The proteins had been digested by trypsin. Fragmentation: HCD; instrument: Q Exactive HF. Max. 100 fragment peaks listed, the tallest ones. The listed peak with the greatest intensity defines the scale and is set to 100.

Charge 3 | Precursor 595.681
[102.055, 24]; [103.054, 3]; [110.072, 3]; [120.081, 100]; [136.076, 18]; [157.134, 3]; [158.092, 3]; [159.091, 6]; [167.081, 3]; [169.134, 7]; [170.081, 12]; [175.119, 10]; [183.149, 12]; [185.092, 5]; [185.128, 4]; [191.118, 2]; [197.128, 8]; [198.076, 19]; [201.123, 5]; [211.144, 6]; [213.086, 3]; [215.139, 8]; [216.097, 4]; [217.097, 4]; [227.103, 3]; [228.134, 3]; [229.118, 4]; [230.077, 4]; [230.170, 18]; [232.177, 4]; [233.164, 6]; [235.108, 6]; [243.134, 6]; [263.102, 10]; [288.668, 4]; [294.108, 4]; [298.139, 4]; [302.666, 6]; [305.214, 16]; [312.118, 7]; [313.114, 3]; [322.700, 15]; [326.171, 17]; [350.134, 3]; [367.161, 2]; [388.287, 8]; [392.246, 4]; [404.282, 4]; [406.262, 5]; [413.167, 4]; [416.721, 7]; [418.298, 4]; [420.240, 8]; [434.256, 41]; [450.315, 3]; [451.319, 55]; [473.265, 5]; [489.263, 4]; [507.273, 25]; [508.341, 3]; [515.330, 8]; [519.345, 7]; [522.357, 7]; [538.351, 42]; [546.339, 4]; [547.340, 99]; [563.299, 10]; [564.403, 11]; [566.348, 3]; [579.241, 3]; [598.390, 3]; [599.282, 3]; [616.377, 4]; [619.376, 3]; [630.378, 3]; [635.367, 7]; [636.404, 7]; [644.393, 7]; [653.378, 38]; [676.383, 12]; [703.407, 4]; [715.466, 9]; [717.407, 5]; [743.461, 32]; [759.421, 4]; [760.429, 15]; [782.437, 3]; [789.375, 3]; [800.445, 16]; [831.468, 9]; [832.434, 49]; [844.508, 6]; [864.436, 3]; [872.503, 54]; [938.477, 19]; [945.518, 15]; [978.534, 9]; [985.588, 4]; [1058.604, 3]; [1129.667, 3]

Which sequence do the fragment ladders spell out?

Neutral precursor mass: 1784.021 Da, from m/z 595.681 at charge 3+.

y-ion series, C-terminus onward, starting at 19.018 (water plus a proton):
y1 451.319: +432.301 = K(+304.21)
y2 538.351: +87.032 = S
y3 653.378: +115.027 = D
y4 800.445: +147.067 = F
MH+ - last y ion: 984.58 = unidentified residues

b series, read from the N-terminus, starting from a proton (1.007):
b1 434.256: +433.249 = E with the terminal +304.21
b2 547.340: +113.084 = L/I
b3 644.393: +97.053 = P
b4 743.461: +99.068 = V
b5 872.503: +129.042 = E
b6 985.588: +113.085 = L/I

We match the spectrum to [TMTpro]-ELPVEIFDSK[TMTpro], calculated mass 1784.022 Da. The steps do not tell L from I, so the letters chosen there are not shown by the ladders.

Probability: 0.99
Fragment annotation: 451.319 is y1+, 538.351 is y2+, 653.378 is y3+, 800.445 is y4+, 434.256 is b1+, 547.340 is b2+, 644.393 is b3+, 743.461 is b4+, 872.503 is b5+, 985.588 is b6+, 635.367 is y3-H2O+, 782.437 is y4-H2O+, 406.262 is a1+, 519.345 is a2+, 715.466 is a4+, 844.508 is a5+, 169.134 is PV-CO internal, 183.149 is LP-CO internal, 197.128 is PV internal, 201.123 is VE-CO internal, 211.144 is LP internal, 215.139 is EI-CO internal, 229.118 is VE internal, 235.108 is FD-CO internal, 243.134 is EI internal, 263.102 is FD internal, 326.171 is PVE internal, 350.134 is FDS internal, 102.055 is imm(E), 120.081 is imm(F), 305.214 is tag ion